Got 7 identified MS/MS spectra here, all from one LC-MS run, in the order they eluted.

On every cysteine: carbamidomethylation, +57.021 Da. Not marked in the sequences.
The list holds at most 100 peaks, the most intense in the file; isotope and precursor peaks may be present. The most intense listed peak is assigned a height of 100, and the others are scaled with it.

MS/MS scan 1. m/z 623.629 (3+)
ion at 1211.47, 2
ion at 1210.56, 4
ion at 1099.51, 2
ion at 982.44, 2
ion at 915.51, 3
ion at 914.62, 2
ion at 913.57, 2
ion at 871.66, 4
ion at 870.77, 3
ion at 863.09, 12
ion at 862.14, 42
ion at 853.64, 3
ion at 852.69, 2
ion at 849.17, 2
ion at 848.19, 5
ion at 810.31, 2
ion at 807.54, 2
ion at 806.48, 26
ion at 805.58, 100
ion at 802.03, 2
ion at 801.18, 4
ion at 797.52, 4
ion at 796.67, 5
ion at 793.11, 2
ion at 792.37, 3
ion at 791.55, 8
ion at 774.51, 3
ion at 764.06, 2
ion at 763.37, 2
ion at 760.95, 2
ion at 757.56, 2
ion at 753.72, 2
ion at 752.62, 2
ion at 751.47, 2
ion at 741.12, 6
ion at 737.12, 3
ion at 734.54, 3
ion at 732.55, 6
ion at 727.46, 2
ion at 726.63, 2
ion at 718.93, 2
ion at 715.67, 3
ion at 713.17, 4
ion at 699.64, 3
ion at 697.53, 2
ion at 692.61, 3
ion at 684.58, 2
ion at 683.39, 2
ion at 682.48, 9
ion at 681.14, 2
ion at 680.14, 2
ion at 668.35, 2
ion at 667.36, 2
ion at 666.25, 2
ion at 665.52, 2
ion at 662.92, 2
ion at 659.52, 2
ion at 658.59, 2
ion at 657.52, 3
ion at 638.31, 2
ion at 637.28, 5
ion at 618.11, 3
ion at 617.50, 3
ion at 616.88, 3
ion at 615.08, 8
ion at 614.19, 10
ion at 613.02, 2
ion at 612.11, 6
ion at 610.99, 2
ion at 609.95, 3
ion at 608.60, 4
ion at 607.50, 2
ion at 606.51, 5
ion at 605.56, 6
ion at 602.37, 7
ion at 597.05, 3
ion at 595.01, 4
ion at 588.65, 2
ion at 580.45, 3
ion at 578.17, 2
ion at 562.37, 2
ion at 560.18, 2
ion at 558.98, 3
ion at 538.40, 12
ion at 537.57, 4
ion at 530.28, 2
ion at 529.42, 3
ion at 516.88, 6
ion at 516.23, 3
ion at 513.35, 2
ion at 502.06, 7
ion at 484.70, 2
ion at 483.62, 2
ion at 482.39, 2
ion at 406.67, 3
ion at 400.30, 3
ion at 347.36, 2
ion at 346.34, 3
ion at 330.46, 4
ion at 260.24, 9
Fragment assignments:
* 260.24 = y2+
* 616.88 = y11++
* 637.28 = b5+
* 638.31 = b5+ M+1
* 774.51 = y6+
* 805.58 = b14++
* 862.14 = b15++
* 982.44 = b9+
* 1210.56 = b11+
* 1211.47 = b11+ M+1
Suggested sequence: SYDRDNSGSIDRNELK - 99%
Formula: C75H121N25O31
Matched intensity: 35%

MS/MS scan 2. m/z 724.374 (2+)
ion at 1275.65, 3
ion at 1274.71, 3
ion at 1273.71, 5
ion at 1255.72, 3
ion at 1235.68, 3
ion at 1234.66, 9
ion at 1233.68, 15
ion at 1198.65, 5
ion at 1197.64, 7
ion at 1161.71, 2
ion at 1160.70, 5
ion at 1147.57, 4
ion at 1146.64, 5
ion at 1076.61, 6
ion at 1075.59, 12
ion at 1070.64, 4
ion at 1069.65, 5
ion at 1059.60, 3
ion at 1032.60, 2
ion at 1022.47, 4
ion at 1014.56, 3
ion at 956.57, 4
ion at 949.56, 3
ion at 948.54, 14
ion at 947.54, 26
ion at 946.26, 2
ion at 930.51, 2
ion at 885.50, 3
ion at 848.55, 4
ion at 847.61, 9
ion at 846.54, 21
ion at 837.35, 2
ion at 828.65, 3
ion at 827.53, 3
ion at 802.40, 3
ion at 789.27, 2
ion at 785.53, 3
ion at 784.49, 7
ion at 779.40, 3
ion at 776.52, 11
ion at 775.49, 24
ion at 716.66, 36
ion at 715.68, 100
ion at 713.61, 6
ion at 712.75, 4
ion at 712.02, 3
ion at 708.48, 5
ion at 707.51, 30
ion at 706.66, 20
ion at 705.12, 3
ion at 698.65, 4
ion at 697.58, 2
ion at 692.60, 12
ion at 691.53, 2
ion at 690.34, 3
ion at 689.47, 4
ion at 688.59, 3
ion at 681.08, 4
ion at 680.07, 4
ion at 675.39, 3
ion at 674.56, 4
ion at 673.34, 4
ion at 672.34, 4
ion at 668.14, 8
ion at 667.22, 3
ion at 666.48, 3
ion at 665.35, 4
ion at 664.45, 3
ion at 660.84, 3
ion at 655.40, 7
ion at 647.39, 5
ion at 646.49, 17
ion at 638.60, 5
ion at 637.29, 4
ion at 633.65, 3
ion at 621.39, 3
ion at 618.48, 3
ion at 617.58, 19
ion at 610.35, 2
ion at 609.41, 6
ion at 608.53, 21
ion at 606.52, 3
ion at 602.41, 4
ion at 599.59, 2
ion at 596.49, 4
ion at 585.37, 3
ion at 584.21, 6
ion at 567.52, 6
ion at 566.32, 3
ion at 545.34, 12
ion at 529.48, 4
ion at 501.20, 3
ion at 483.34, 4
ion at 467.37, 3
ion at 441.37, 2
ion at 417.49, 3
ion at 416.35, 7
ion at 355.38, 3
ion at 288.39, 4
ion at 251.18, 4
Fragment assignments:
* 288.39 = y2+
* 416.35 = y3+
* 483.34 = b5-H2O+
* 545.34 = y4+
* 602.41 = b6+
* 608.53 = y11-H2O++
* 617.58 = y11++
* 646.49 = y5+
* 647.39 = y5+ M+1
* 655.40 = b7-H2O+
* 715.68 = prec-H2O++
* 775.49 = y6+
* 776.52 = y6+ M+1
* 784.49 = b8-H2O+
* 802.40 = b8+
* 846.54 = y7+
* 847.61 = y7+ M+1
* 885.50 = b9-H2O+
* 930.51 = y8-NH3+
* 947.54 = y8+
* 948.54 = y8+ M+1
* 1014.56 = b10-H2O+
* 1032.60 = b10+
* 1075.59 = y9+
* 1076.61 = y9+ M+1
* 1146.64 = y10+
* 1147.57 = y10+ M+1
* 1160.70 = b11+
* 1161.71 = b11+ M+1
* 1233.68 = y11+
* 1234.66 = y11+ M+1
* 1255.72 = b12-H2O+
* 1273.71 = b12+
* 1274.71 = b12+ M+1
Suggested sequence: TISAQTAETEQIR - 99%
Formula: C59H102N18O24
Matched intensity: 55%

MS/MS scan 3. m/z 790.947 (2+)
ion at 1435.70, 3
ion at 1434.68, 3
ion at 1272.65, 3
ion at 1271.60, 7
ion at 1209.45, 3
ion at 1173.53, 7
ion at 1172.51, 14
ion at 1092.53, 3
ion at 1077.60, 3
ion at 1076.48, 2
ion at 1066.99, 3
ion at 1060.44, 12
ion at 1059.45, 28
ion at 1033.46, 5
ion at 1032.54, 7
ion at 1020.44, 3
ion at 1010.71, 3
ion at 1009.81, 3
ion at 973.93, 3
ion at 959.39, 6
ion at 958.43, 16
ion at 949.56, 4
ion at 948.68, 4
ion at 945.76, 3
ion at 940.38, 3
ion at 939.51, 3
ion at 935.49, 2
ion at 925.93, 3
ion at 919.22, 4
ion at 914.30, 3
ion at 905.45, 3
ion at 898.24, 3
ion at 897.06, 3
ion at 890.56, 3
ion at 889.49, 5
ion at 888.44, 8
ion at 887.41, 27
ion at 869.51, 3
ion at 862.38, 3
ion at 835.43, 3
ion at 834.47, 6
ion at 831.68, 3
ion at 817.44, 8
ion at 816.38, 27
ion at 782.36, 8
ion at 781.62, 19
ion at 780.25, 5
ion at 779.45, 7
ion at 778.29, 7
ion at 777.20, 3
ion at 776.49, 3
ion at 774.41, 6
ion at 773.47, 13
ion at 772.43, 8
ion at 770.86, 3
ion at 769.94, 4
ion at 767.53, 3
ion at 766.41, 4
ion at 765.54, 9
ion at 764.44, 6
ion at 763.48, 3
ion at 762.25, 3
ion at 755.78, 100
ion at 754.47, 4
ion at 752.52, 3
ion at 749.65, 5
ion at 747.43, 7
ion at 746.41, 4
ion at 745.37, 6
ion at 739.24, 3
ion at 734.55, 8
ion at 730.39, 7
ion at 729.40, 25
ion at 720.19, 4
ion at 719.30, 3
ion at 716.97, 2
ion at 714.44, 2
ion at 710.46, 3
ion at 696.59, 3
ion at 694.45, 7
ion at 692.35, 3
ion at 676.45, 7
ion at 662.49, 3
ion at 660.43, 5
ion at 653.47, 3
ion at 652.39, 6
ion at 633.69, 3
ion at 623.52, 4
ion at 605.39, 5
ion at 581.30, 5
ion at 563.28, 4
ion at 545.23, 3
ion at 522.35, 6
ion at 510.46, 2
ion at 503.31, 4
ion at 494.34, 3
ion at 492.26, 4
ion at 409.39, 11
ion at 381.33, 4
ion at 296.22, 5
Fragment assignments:
* 381.33 = a4+
* 409.39 = b4+
* 494.34 = a5+
* 503.31 = y4+
* 522.35 = b5+
* 605.39 = b6-H2O+
* 623.52 = b6+
* 676.45 = b7-H2O+
* 694.45 = b7+
* 729.40 = y6+
* 730.39 = y6+ M+1
* 747.43 = b8-H2O+
* 765.54 = b8+
* 766.41 = b8+ M+1
* 781.62 = prec-H2O++
* 816.38 = y7+
* 817.44 = y7+ M+1
* 834.47 = b9-H2O+
* 835.43 = b9-H2O+ M+1
* 887.41 = y8+
* 888.44 = y8+ M+1
* 940.38 = y9-H2O+
* 958.43 = y9+
* 959.39 = y9+ M+1
* 1059.45 = y10+
* 1060.44 = y10+ M+1
* 1172.51 = y11+
* 1173.53 = y11+ M+1
* 1271.60 = y12+
* 1272.65 = y12+ M+1
* 1434.68 = b14+
* 1435.70 = b14+ M+1
Suggested sequence: IPVVITAASPEDIQK - 99%
Formula: C71H121N17O23
Matched intensity: 45%

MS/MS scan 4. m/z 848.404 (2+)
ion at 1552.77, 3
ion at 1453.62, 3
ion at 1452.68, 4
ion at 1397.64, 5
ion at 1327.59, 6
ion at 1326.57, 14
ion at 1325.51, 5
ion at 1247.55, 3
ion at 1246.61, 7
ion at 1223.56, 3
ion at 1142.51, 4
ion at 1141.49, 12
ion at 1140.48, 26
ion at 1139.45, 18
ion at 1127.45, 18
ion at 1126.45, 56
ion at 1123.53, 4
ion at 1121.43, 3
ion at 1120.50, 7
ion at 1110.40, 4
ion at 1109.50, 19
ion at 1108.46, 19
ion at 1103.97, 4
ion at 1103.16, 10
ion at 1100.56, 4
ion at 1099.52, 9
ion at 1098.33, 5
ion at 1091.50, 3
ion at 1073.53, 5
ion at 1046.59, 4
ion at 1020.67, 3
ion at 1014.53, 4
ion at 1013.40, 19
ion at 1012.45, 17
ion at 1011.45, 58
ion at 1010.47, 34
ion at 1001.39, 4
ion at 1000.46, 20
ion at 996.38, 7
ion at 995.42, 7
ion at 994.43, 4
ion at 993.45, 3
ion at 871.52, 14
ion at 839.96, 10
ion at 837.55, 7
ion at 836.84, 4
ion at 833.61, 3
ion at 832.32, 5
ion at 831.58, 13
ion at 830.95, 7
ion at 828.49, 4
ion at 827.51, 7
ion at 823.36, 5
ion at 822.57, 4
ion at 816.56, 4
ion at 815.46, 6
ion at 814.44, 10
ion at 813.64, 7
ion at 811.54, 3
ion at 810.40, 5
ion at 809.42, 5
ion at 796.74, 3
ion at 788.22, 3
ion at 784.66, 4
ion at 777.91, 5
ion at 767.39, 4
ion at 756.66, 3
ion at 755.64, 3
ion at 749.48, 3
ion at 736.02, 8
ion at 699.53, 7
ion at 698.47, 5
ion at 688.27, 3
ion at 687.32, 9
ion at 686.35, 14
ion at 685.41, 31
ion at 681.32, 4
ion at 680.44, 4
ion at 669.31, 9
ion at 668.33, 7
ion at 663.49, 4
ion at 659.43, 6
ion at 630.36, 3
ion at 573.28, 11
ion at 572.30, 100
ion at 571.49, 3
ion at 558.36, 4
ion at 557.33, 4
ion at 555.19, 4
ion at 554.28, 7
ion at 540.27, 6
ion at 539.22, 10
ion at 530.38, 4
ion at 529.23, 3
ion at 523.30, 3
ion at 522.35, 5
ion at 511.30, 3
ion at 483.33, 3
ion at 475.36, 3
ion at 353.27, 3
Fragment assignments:
* 353.27 = b4-H2O+
* 522.35 = y4+
* 529.23 = a5+
* 539.22 = b5-H2O+
* 557.33 = b5+
* 669.31 = b6-NH3+
* 685.41 = y5+
* 686.35 = b6+
* 814.44 = y6+
* 815.46 = y6+ M+1
* 1010.47 = y8+
* 1011.45 = b9+
* 1012.45 = b9+ M+1
* 1139.45 = y9+
Suggested sequence: EGIAWEPVEYFNNK - 99%
Formula: C79H110N18O24
Matched intensity: 25%

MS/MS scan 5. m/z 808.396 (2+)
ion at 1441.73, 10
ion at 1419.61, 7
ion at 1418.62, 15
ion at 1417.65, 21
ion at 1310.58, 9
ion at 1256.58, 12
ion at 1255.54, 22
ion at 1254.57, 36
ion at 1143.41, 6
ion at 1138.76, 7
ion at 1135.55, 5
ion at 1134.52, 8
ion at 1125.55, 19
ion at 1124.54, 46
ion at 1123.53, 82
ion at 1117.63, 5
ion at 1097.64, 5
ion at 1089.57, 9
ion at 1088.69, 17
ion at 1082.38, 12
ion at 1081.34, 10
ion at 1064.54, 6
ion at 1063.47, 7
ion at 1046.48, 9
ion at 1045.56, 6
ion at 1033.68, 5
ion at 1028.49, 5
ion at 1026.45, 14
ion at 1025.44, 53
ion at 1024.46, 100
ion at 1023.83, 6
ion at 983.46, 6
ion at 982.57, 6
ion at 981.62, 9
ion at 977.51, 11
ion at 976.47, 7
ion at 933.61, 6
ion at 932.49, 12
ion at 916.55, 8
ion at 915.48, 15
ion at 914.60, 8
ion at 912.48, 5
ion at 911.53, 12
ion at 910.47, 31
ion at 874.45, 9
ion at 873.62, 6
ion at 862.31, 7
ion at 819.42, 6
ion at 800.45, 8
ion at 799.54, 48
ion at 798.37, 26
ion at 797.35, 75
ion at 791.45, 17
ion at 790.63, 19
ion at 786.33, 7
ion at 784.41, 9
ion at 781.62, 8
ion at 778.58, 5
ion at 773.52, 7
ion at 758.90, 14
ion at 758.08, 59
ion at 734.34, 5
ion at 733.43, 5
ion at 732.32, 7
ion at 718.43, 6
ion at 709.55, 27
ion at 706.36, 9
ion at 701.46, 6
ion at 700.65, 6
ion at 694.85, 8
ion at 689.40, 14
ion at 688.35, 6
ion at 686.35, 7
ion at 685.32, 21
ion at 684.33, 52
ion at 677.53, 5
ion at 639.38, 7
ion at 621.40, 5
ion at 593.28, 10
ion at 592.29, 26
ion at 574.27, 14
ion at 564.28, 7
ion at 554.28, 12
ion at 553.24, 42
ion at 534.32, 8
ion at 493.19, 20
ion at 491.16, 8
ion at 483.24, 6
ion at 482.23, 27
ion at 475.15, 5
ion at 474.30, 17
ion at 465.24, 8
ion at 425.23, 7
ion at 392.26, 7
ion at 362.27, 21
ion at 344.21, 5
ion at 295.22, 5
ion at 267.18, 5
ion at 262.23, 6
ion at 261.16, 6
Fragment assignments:
* 344.21 = b3-H2O+
* 362.27 = b3+
* 425.23 = y3+
* 482.23 = y4+
* 483.24 = y4+ M+1
* 493.19 = b4+
* 553.24 = y5+
* 554.28 = y5+ M+1
* 564.28 = a5+
* 574.27 = b5-H2O+
* 592.29 = b5+
* 593.28 = b5+ M+1
* 684.33 = y6+
* 685.32 = y6+ M+1
* 688.35 = b6-H2O+
* 689.40 = b6-NH3+
* 706.36 = b6+
* 709.55 = y12++
* 758.08 = y13++
* 797.35 = y7+
* 798.37 = y7+ M+1
* 799.54 = prec-H2O++
* 819.42 = b7+
* 910.47 = y8+
* 911.53 = y8+ M+1
* 914.60 = b8-H2O+
* 915.48 = b8-NH3+
* 916.55 = b8-NH3+ M+1
* 932.49 = b8+
* 933.61 = b8+ M+1
* 1024.46 = y9+
* 1025.44 = y9+ M+1
* 1045.56 = b9-H2O+
* 1046.48 = b9-NH3+
* 1063.47 = b9+
* 1123.53 = y10+
* 1124.54 = y10+ M+1
* 1134.52 = b10+
* 1135.55 = b10+ M+1
* 1254.57 = y11+
* 1255.54 = y11+ M+1
* 1417.65 = y12+
* 1418.62 = y12+ M+1
Suggested sequence: TPYMVNLLMAGYDK - 99%
Formula: C73H114N16O21S2
Matched intensity: 69%

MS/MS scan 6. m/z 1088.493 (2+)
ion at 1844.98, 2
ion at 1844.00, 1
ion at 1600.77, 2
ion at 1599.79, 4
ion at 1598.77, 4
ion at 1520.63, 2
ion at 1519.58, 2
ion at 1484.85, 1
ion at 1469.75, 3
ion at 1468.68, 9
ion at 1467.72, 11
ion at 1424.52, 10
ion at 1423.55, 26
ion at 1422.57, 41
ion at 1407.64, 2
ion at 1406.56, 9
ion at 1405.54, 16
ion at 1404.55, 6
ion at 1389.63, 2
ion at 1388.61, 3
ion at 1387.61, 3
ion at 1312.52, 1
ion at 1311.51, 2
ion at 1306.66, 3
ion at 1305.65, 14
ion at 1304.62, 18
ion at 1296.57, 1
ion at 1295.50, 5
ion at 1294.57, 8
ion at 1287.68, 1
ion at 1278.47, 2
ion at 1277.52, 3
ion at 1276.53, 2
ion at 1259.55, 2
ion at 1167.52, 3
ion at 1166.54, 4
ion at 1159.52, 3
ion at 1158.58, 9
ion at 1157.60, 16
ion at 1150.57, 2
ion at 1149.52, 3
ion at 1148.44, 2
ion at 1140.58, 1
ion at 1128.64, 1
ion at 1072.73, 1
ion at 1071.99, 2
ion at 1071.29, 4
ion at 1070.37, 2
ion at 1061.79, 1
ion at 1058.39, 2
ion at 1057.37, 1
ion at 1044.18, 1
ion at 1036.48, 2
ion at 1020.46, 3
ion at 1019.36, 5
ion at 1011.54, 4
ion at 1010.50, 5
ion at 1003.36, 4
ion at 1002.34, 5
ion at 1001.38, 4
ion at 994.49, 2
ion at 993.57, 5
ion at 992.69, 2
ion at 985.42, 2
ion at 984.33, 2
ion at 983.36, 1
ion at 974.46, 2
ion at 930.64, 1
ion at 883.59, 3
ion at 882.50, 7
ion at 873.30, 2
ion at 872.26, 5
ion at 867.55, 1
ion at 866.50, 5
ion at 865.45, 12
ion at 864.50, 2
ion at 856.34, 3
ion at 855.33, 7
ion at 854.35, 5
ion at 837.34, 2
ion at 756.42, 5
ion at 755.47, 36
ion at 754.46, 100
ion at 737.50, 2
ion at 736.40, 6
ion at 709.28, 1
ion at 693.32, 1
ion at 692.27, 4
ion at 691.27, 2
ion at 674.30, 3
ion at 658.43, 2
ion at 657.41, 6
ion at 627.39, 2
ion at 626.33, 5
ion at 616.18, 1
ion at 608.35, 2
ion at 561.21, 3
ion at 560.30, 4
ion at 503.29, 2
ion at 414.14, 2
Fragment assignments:
* 503.29 = y5+
* 657.41 = y7+
* 658.43 = y7+ M+1
* 692.27 = b7-NH3+
* 693.32 = b7-NH3+ M+1
* 736.40 = y8-H2O+
* 737.50 = y8-H2O+ M+1
* 754.46 = y8+
* 755.47 = y8+ M+1
* 854.35 = b8-H2O+
* 855.33 = b8-NH3+
* 856.34 = b8-NH3+ M+1
* 865.45 = y9-NH3+
* 866.50 = y9-NH3+ M+1
* 872.26 = b8+
* 873.30 = b8+ M+1
* 882.50 = y9+
* 883.59 = y9+ M+1
* 993.57 = y10-NH3+
* 994.49 = y10-NH3+ M+1
* 1001.38 = b9-H2O+
* 1002.34 = b9-NH3+
* 1003.36 = b9-NH3+ M+1
* 1010.50 = y10+
* 1011.54 = y10+ M+1
* 1019.36 = b9+
* 1020.46 = b9+ M+1
* 1149.52 = b10-NH3+
* 1150.57 = b10-NH3+ M+1
* 1157.60 = y11+
* 1158.58 = y11+ M+1
* 1166.54 = b10+
* 1167.52 = b10+ M+1
* 1276.53 = b11-H2O+
* 1277.52 = b11-NH3+
* 1278.47 = b11-NH3+ M+1
* 1294.57 = b11+
* 1295.50 = b11+ M+1
* 1304.62 = y12+
* 1305.65 = y12+ M+1
* 1404.55 = b12-H2O+
* 1405.54 = b12-NH3+
* 1406.56 = b12-NH3+ M+1
* 1422.57 = b12+
* 1423.55 = b12+ M+1
* 1467.72 = y13+
* 1468.68 = y13+ M+1
* 1598.77 = y14+
* 1599.79 = b14-NH3+
* 1600.77 = b14-NH3+ M+1
Suggested sequence: SGGDNFMYFFQQPPGGLGEK - 99%
Formula: C99H138N24O30S
Matched intensity: 81%

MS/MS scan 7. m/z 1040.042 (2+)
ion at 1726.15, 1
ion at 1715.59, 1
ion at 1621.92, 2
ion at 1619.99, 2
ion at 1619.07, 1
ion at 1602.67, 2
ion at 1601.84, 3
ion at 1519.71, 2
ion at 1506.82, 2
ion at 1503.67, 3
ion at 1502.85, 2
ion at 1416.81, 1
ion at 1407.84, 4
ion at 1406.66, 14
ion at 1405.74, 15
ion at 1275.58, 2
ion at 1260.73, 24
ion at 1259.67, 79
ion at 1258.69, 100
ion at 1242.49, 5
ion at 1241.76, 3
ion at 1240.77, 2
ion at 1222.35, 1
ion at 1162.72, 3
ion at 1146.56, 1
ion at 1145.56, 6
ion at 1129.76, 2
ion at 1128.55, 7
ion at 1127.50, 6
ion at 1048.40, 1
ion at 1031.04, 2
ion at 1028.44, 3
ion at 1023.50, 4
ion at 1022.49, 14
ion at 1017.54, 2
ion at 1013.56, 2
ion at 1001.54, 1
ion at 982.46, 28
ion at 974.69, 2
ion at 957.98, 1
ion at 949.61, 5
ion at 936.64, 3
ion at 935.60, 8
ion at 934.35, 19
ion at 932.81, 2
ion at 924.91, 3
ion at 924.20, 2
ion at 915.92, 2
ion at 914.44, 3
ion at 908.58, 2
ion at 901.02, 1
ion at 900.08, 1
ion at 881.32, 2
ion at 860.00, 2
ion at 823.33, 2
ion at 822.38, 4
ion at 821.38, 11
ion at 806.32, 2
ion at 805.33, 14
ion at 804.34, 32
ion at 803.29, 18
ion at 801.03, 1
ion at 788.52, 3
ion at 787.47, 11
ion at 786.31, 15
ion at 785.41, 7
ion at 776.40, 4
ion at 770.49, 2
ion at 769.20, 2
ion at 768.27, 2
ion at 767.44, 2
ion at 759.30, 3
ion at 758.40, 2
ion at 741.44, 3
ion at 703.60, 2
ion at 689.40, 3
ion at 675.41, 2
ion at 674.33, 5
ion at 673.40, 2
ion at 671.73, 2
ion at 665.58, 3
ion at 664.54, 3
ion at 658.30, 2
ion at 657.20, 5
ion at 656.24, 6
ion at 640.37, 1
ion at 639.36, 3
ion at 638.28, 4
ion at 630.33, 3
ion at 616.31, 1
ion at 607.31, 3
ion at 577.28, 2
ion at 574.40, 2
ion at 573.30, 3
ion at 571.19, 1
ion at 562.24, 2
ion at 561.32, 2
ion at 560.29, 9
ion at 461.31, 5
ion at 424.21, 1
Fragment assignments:
* 461.31 = y4+
* 560.29 = y5+
* 561.32 = y5+ M+1
* 573.30 = b5+
* 656.24 = b6-H2O+
* 673.40 = y6+
* 674.33 = b6+
* 675.41 = b6+ M+1
* 787.47 = y7+
* 788.52 = y7+ M+1
* 803.29 = b7-H2O+
* 804.34 = b7-NH3+
* 805.33 = b7-NH3+ M+1
* 821.38 = b7+
* 822.38 = b7+ M+1
* 934.35 = y8+
* 1028.44 = b9-H2O+
* 1127.50 = b10-H2O+
* 1128.55 = b10-NH3+
* 1145.56 = b10+
* 1146.56 = b10+ M+1
* 1240.77 = y11-H2O+
* 1241.76 = y11-NH3+
* 1258.69 = y11+
* 1259.67 = y11+ M+1
* 1275.58 = b11-NH3+
* 1405.74 = y12+
* 1519.71 = b13+
* 1601.84 = b14-NH3+
* 1602.67 = b14-NH3+ M+1
Suggested sequence: TLEDNTFPQVFNIVNTVK - 99%
Formula: C94H147N23O30
Matched intensity: 60%

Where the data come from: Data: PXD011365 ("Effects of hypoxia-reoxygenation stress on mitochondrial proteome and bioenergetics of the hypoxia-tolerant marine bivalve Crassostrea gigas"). In terms of species, the sample is from Magallana gigas. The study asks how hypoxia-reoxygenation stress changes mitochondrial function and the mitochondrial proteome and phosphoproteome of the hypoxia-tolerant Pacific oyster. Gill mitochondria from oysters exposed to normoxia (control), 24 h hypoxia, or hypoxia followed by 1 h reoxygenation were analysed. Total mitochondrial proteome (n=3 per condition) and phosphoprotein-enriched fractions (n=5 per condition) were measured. Cleavage enzyme: trypsin. Tandem mass spectra were obtained by CID. Expect fragment mass errors of up to 0.5 m/z.